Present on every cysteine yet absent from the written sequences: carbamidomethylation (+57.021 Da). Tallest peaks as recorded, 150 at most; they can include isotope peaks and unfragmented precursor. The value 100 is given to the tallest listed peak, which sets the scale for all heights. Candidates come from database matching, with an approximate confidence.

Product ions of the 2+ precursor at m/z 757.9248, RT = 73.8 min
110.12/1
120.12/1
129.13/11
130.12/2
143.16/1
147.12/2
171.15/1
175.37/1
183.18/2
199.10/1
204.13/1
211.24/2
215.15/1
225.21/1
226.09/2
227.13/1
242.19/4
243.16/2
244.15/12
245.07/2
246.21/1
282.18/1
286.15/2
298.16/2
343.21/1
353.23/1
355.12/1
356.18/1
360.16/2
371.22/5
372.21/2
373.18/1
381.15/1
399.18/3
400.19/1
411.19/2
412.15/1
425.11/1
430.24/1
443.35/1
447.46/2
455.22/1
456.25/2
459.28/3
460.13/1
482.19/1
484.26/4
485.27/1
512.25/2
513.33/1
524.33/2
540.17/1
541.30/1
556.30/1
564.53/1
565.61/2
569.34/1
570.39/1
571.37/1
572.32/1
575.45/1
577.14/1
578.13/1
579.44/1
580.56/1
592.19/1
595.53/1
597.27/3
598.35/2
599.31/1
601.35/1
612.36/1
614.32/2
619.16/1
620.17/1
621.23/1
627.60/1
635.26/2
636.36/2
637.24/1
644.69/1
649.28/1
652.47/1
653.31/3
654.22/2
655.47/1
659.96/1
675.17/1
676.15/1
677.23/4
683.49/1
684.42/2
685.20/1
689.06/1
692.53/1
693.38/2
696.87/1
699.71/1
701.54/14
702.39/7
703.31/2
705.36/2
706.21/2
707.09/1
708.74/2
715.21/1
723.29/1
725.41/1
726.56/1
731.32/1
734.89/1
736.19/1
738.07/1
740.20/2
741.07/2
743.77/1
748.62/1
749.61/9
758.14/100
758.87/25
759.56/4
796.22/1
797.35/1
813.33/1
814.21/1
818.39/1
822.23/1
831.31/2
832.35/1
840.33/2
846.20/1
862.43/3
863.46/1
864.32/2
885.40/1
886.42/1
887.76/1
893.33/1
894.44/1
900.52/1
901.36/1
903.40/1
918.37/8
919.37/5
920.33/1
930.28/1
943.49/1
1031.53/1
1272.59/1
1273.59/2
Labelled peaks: 701.54 y13²⁺; 129.13 y1-H2O; 918.37 y9; 702.39 y7; 371.22 b3; 919.37 y9 isotope; 242.19 b2; 484.26 b4; 459.28 y4; 597.27 b5; 360.16 y3; 147.12 y1; 1273.59 y12; 831.31 y8; 684.42 b6; 703.31 y7 isotope; 372.21 b3 isotope; 598.35 b5 isotope; 456.25 a4; 901.36 y9-NH3; 569.34 a5; 556.30 y5-H2O; 460.13 y4 isotope; 832.35 y8 isotope; 1031.53 y10; 225.21 b2-NH3; 485.27 b4 isotope; 353.23 b3-H2O; 579.44 b5-H2O
Suggested sequence: IKELISEGADVNVK [almost certain]
Monoisotopic mass: 1513.8352 Da | Mass error: -0.1 ppm | Matched intensity: 24% | Bond coverage: 10 of 13 | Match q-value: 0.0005 | From protein: Ankyrin repeat domain-containing protein 11 (Ankrd11, E9Q4F7) | Position in protein: 184-197 | Species: Mus musculus | Precursor neutral mass: 1513.835 Da

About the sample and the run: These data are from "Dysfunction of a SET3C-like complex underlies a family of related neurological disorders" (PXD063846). Organism of origin: Mus musculus. Conditions of this sample: material: cells; treatment: bait: wild-type EGFP-ANKRD11. Digested with trypsin. MS2 fragmentation method: HCD. Fragment masses are of low resolution, good to about 0.5 m/z.